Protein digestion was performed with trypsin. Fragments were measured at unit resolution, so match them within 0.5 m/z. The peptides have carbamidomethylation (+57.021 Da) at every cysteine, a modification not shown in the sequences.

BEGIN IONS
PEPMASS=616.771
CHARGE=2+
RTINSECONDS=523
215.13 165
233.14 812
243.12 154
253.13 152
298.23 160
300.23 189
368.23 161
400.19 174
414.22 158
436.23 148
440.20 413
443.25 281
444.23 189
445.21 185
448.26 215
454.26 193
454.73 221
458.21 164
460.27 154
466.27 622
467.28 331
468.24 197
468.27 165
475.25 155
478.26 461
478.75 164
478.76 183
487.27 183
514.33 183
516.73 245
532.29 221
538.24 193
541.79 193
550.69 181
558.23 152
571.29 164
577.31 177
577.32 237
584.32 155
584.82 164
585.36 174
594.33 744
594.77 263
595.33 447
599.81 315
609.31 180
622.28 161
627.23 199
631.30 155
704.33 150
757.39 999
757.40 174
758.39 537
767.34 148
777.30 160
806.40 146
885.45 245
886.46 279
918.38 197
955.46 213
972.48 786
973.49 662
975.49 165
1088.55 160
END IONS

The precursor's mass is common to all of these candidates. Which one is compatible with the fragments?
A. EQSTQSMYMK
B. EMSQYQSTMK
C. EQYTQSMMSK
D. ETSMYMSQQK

Answer: B
Matches among the b and y ions: 3 for A, 8 for B, 1 for C and 1 for D.

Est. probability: 0.90
Interpreted peaks:
mz,ion
233.14,a2
243.12,b2-H2O
443.25,y7(2+)
448.26,a4 or y4-H2O
458.21,b4-H2O
466.27,y4
577.32,y5-NH3
594.33,y5
622.28,b5-NH3
757.39,y6
767.34,b6
885.45,y7
955.46,b8
972.48,y8